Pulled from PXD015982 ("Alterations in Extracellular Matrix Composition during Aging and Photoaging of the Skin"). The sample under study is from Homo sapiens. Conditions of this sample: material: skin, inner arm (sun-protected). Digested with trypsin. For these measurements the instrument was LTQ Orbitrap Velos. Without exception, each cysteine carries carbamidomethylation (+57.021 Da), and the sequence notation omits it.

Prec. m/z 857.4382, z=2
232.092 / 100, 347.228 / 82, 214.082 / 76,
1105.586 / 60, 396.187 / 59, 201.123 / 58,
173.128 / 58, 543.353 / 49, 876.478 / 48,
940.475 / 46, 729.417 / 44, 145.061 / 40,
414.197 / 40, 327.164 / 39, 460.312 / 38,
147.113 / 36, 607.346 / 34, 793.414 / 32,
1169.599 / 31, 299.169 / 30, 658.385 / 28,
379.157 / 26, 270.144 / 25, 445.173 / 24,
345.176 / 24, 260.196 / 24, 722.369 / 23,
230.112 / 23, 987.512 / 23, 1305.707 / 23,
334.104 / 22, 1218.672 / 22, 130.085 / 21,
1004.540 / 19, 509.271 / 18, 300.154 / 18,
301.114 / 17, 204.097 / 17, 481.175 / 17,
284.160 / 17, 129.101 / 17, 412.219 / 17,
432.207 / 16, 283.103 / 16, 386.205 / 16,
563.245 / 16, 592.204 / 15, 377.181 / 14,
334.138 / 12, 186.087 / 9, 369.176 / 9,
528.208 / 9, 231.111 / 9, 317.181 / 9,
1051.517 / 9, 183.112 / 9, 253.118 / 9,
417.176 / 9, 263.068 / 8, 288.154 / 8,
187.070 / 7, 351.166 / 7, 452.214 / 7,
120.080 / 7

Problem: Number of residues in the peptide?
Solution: A total of 16 residues.

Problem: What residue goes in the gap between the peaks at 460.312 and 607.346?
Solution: The residue mass of methionine (M) with oxidation is 147.035, which matches the gap of 147.034.

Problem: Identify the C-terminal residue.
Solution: The residue is lysine (K).

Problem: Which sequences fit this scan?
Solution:
1. SGSLSLTQFADM[+15.9949]ISLK (99%)

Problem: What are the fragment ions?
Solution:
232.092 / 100 b3, 347.228 / 82 y3, 214.082 / 76 b3-18,
1105.586 / 60 y10-64, 396.187 / 59 ?, 201.123 / 58 int(SL),
173.128 / 58 int(SL-28), 543.353 / 49 y5-64, 876.478 / 48 y8-64,
940.475 / 46 y8, 729.417 / 44 y7-64, 145.061 / 40 b2,
414.197 / 40 b5-18, 327.164 / 39 b4-18, 460.312 / 38 y4,
147.113 / 36 y1, 607.346 / 34 y5, 793.414 / 32 y7,
1169.599 / 31 y10, 299.169 / 30 ?, 658.385 / 28 ?,
379.157 / 26 ?, 270.144 / 25 int(SLS-18), 445.173 / 24 ?,
345.176 / 24 b4, 260.196 / 24 y2, 722.369 / 23 y6,
230.112 / 23 int(TQ), 987.512 / 23 ?, 1305.707 / 23 y12-64,
334.104 / 22 int(ADM[+15.9949]), 1218.672 / 22 y11-64, 130.085 / 21 y1-17,
1004.540 / 19 y9-64, 509.271 / 18 ?, 300.154 / 18 ?,
301.114 / 17 ?, 204.097 / 17 a3, 481.175 / 17 int(FADM[+15.9949]),
284.160 / 17 ?, 129.101 / 17 y1-18, 412.219 / 17 ?,
432.207 / 16 b5, 283.103 / 16 ?, 386.205 / 16 ?,
563.245 / 16 ?, 592.204 / 15 ?, 377.181 / 14 int(TQF),
334.138 / 12 int(FAD), 186.087 / 9 ?, 369.176 / 9 ?,
528.208 / 9 ?, 231.111 / 9 ?, 317.181 / 9 a4,
1051.517 / 9 y9-17, 183.112 / 9 int(SL-18), 253.118 / 9 ?,
417.176 / 9 ?, 263.068 / 8 int(DM[+15.9949]), 288.154 / 8 int(SLS),
187.070 / 7 int(AD), 351.166 / 7 ?, 452.214 / 7 ?,
120.080 / 7 imm(F)

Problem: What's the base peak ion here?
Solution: What appears at m/z 232.092 is b3, namely the first 3 residues (SGS), charge 1+.

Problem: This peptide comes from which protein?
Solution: Desmoplakin (DSP, P15924), residues 2549 to 2564.